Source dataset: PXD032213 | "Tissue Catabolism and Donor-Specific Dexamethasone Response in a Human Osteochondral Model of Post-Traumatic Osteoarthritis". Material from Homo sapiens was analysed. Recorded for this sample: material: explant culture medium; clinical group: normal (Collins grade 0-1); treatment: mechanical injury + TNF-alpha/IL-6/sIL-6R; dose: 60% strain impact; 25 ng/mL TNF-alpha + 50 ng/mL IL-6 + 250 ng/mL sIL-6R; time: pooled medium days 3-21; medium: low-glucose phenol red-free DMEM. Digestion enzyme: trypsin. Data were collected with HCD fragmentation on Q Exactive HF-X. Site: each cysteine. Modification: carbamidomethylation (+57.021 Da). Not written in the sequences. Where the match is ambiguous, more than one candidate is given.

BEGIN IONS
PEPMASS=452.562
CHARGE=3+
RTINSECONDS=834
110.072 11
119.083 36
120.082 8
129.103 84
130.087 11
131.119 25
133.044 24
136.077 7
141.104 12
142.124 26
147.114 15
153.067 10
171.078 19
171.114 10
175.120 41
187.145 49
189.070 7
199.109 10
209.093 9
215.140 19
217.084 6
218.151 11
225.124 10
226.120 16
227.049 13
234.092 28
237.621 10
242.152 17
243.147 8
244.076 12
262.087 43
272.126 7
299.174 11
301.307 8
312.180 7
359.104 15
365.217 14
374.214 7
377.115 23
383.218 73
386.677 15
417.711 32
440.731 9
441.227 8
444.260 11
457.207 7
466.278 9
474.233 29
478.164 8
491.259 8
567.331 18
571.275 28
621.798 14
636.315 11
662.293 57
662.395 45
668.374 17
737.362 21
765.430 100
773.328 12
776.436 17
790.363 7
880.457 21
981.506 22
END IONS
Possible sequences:
1. ITCTDPTTYKR	very strong, 99%
Monoisotopic mass: 1354.6551 Da; Bond coverage: 9 of 10; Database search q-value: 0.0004; Termini: one end was not made by the enzyme
Fragment matches: y1+ at 175.120; y3+ at 466.278; y4+ at 567.331; y5+ at 668.374; y6+ at 765.430; y6++ at 383.218; y7+ at 880.457; y7++ at 440.731; y8+ at 981.506; y8++ at 491.259; y9++ at 571.275; y10++ at 621.798; b2+ at 215.140; y6-H2O++ at 374.214; a2+ at 187.145; internal-CTD-H2O at 359.104; internal-CTD at 377.115; internal-TCTD at 478.164; imm(C(cam)) at 133.044; imm(Y) at 136.077